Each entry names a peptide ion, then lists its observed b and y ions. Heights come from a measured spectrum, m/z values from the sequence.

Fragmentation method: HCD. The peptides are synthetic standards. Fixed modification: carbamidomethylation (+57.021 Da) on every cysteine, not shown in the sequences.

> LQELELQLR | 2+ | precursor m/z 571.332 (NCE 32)
175.119	7	y1
242.150	38	b2
288.203	5	y2
371.193	15	b3
386.240	1	y6^2
416.262	9	y3
484.277	2	b4
514.790	1	y8^2
529.346	20	y4
613.319	1	b5
658.388	27	y5
726.403	1	b6
771.472	34	y6
900.515	100	y7
1028.573	5	y8

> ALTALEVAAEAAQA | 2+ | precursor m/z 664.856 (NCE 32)
185.128	100	b2
218.114	89	y2
286.176	41	b3
289.151	21	y3
357.213	43	b4
360.188	24	y4
470.297	37	b5
599.340	59	b6
698.408	37	b7
769.445	24	b8
840.483	48	b9
969.525	37	b10

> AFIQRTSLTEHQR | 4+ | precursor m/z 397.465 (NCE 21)
175.119	2	y1
219.113	8	b2
220.622	3	y3^2
303.178	2	y2
335.667	2	y5^2
376.535	2	y9^3
419.222	20	y10^3
440.236	6	y3
456.916	100	y11^3
486.249	1	y8^2
505.939	30	y12^3
564.299	1	y9^2
569.279	2	y4
628.329	6	y10^2
670.327	3	y5

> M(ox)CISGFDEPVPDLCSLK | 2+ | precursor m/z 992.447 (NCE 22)
147.113	16	y1
260.197	7	y2
308.073	26	b2
347.229	7	y3
421.157	31	b3
507.260	12	y4
508.189	12	b4
620.344	7	y5
710.345	9	y12^2
712.279	13	b6
827.306	16	b7
832.423	100	y7
838.914	6	y15^2
956.349	28	b8
1028.544	59	y9
1152.470	55	b10
1157.587	16	y10
1272.614	29	y11
1419.682	8	y12
1476.704	23	y13
1563.736	37	y14
1676.820	9	y15
1837.781	7	b16

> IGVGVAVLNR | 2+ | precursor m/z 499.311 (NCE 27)
171.113	23	b2
175.119	5	y1
270.181	14	b3
289.162	6	y2
327.203	18	b4
336.214	2	y6^2
402.246	18	y3
414.259	11	y8^2
426.271	11	b5
442.769	1	y9^2
497.308	5	b6
501.314	28	y4
572.352	94	y5
596.377	2	b7
671.420	23	y6
728.441	100	y7
827.510	16	y8
884.531	42	y9

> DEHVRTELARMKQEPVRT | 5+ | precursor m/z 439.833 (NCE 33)
120.066	9	y1
236.648	22	y4^2
245.077	5	b2
276.167	17	y2
319.156	3	b5^2
365.198	1	y6^2
369.680	1	b6^2
375.235	25	y3
382.136	8	b3
403.211	9	b10^3
405.892	1	y10^3
434.201	5	b7^2
446.891	7	b11^3
472.288	100	y4
489.589	9	b12^3
490.743	2	b8^2
520.284	4	y13^3
532.275	8	b13^3
572.318	3	y14^3
575.290	2	b14^3
601.330	7	y5
604.313	3	b10^2
605.340	7	y15^3
608.335	2	y10^2
664.877	2	y11^2
669.833	1	b11^2
729.389	2	y6
729.398	2	y12^2
733.880	4	b12^2

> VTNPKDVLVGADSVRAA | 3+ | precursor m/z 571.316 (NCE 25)
161.092	2	y2
201.123	8	b2
252.150	1	y5^2
309.664	4	y6^2
315.166	4	b3
317.193	8	y3
345.182	3	y7^2
373.693	8	y8^2
377.708	3	b7^2
416.262	13	y4
423.227	21	y9^2
434.250	14	b8^2
479.769	1	y10^2
483.785	8	b9^2
503.294	33	y5
512.295	12	b10^2
540.314	1	b5
547.814	2	b11^2
605.327	2	b12^2
618.321	58	y6
648.843	1	b13^2
650.865	1	y13^2
655.341	3	b6
689.358	20	y7
698.378	1	b14^2
699.391	6	y14^2
746.379	100	y8
754.409	28	b7
756.412	9	y15^2
776.428	3	b15^2
806.936	3	y16^2
811.947	1	b16^2
845.448	14	y9
867.493	64	b8
958.532	1	y10
966.562	11	b9
1023.583	5	b10
1094.620	1	b11

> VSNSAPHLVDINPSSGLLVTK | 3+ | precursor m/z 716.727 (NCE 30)
147.113	9	y1
187.108	18	b2
248.160	13	y2
301.151	5	b3
347.229	9	y3
403.711	5	b8^2
451.271	72	y9^2
460.313	9	y4
508.293	6	y10^2
510.759	12	b10^2
624.323	4	b12^2
630.419	12	y6
804.483	26	y8
806.416	11	b8
845.480	22	y16^2
901.535	100	y9
905.484	13	b9
981.536	16	y19^2
1015.578	12	y10
1020.511	34	b10
1025.052	18	y20^2
1133.595	21	b11
1243.689	4	y12
1247.638	31	b12

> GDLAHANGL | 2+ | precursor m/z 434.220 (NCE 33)
132.102	90	y1
173.056	31	b2
189.123	37	y2
286.140	13	b3
357.177	4	b4
494.236	55	b5
511.262	18	y5
565.273	100	b6
582.299	29	y6
679.316	15	b7
695.383	16	y7
736.337	34	b8

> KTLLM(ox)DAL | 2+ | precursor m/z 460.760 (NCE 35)
132.102	62	y1
203.139	11	y2
228.663	1	b4^2
230.150	8	b2
302.180	34	b5^2
318.166	1	y3
343.234	14	b3
359.694	8	b6^2
456.318	60	b4
465.201	3	y4
578.285	1	y5
603.353	13	b5
718.380	100	b6
789.417	14	b7

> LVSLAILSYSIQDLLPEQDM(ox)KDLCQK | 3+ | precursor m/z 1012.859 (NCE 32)
147.113	7	y1
213.160	55	b2
275.171	6	y2
300.192	50	b3
413.276	10	b4
435.202	19	y3
484.313	48	b5
548.286	20	y4
597.397	25	b6
663.313	15	y5
704.316	31	y11^2
710.481	6	b7
760.858	9	y12^2
791.408	5	y6
874.913	4	y14^2
938.443	17	y7
938.943	4	y15^2
995.485	9	y16^2
1039.001	10	y17^2
1053.470	9	y8
1120.532	10	y18^2
1164.048	16	y19^2
1220.590	16	y20^2
1277.132	6	y21^2
1312.651	8	y22^2
1381.703	8	b24^2
1407.624	100	y11
1520.708	15	y12
1633.792	6	y13

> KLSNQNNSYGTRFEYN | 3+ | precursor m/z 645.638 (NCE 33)
133.061	100	y1
242.186	12	b2
296.124	19	y2
329.218	5	b3
343.185	1	b6^2
400.206	8	b7^2
443.723	10	b8^2
571.320	7	b5
682.339	5	b12^2
685.363	9	b6
728.336	3	y5
755.873	1	b13^2
799.406	8	b7
820.395	15	b14^2
829.384	5	y6
886.405	40	y7
901.926	3	b15^2
1049.469	14	y8
1136.501	3	y9

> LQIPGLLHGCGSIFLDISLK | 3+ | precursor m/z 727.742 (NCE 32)
147.113	5	y1
242.150	100	b2
260.197	5	y2
347.229	10	y3
355.234	9	b3
460.313	10	y4
518.308	9	y9^2
575.340	6	y5
626.834	2	y11^2
688.424	4	y6
723.874	10	y13^2
780.416	3	y14^2
835.492	5	y7
836.958	1	y15^2
865.469	6	y16^2
913.995	75	y17^2
961.514	5	b18^2
970.537	23	y18^2
1035.609	1	y9
1092.630	3	y10
1252.661	3	y11
1309.682	9	y12
1446.741	4	y13

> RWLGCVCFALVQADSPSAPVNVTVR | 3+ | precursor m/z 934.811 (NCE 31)
175.119	17	y1
274.187	2	y2
343.188	3	b2
375.235	16	y3
392.737	8	y7^2
428.256	3	y8^2
456.272	4	b3
466.715	6	b7^2
474.303	5	y4
513.293	3	b4
520.298	12	y10^2
540.249	14	b8^2
563.814	2	y11^2
575.768	43	b9^2
588.346	9	y5
632.310	16	b10^2
673.324	6	b5
681.844	4	b11^2
687.415	3	y6
770.410	2	y15^2
772.392	14	b6
781.392	5	b13^2
784.468	76	y7
855.505	16	y8
932.423	13	b7
942.537	23	y9
1039.589	100	y10
1058.509	2	b19^2
1079.491	11	b8
1126.621	43	y11
1150.528	49	b9
1241.648	41	y12
1263.613	38	b10
1312.686	30	y13
1362.681	26	b11
1440.744	17	y14
1490.740	8	b12
1539.812	4	y15
1561.777	4	b13
1676.804	8	b14
1763.836	6	b15